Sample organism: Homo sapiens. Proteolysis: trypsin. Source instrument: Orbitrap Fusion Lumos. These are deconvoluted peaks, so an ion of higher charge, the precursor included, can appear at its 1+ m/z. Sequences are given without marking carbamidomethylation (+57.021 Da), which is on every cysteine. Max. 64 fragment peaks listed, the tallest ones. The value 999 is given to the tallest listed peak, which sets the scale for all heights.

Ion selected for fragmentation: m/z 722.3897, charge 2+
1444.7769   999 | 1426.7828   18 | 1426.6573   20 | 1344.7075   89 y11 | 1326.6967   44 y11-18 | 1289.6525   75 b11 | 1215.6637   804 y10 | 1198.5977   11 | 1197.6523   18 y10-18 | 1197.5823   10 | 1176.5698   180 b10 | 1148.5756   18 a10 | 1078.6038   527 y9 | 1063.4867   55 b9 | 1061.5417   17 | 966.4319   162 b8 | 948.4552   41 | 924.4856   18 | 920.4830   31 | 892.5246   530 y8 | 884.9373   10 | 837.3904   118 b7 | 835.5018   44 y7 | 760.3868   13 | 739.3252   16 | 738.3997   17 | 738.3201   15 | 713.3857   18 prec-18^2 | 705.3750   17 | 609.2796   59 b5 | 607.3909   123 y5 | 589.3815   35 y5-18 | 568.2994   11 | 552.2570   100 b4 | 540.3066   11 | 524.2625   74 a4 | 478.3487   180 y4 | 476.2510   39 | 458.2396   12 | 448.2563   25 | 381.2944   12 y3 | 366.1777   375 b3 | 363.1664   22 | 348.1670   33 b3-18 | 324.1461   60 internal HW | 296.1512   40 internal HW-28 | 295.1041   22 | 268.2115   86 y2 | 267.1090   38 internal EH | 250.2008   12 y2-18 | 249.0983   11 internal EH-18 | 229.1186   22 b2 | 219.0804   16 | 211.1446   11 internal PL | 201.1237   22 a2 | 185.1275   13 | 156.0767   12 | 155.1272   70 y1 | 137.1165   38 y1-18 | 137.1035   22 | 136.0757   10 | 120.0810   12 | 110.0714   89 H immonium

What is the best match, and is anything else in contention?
{"VEHWGLDEPLLK[+8.0142]": "99%"}

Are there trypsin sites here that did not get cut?
It has none.

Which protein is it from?
HLA class II histocompatibility antigen, DR alpha chain (HLA-DRA, P01903), residues 190 to 201; it is shared, with other genes numbering 1.

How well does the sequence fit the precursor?
With a calculated m/z of 722.3897, the error comes to 0.0 ppm.